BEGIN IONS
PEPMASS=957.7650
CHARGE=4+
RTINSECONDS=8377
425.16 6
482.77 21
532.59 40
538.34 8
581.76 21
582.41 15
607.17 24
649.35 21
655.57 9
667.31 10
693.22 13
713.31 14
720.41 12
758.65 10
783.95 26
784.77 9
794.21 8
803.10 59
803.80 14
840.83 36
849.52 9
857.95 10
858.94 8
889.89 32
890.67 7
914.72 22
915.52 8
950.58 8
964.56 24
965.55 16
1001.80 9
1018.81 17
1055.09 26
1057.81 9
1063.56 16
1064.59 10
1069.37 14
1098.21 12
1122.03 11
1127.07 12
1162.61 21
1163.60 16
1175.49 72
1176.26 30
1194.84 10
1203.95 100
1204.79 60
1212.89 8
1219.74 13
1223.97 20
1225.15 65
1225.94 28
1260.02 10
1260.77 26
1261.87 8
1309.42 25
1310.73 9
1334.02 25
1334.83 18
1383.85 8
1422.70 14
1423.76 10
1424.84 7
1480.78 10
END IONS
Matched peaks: 538.34 [y2], 667.31 [y3], 1212.89 [y5], 607.17 [y5++], 758.65 [y8++], 794.21 [y9++], 857.95 [y10++], 914.72 [y11++], 1018.81 [y13++], 1069.37 [y14++], 713.31 [y14+++], 1175.49 [y16++], 783.95 [y16+++], 1203.95 [y17++], 803.10 [y17+++], 840.83 [y18+++], 1334.02 [y19++], 889.89 [y19+++], 649.35 [b3], 720.41 [b4], 849.52 [b5], 425.16 [b5++], 964.56 [b6], 1063.56 [b7], 532.59 [b7++], 1162.61 [b8], 1422.70 [b10], 1057.81 [b17++], 1310.73 [y6-NH3], 1122.03 [b18++ or y26+++], 1127.07 [y15++ or b26+++], 1194.84 [y5-H2O or y17-H2O++], 1064.59 [b7 M+1], 1163.60 [b8 M+1], 1423.76 [b10 M+1]
Proposed sequence: [+304.2071]-C[+57.0215]LAAEDVVFIGPDTHAIQAMGDK[+304.2071]IESK[+304.2071] (confidence 0.99)
Modifications: a TMTpro tag on the N-terminus, carbamidomethylation on C1, a TMTpro tag on K23 and a TMTpro tag on K27
Precursor error: -2.9 ppm
Stretches of unproven order: C1-A3, P12-D13, H15-A16, M20-D22, K23-I24, S26-K27

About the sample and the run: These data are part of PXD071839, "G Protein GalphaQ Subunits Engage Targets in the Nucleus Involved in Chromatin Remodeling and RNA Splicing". The origin of the sample is Homo sapiens. Conditions of this sample: strain: HEK293A; material: cells; extract: streptavidin pulldown of biotinylated proteins; multiplexed conditions: Galphaq(Q209L)-TurboID, Galphaq(wild type)-TurboID, TurboID-CaaX control. Cleavage enzyme: trypsin. Instrument = Orbitrap Fusion; fragmentation = CID. Low-resolution MS/MS; allow 0.5 m/z on fragment masses.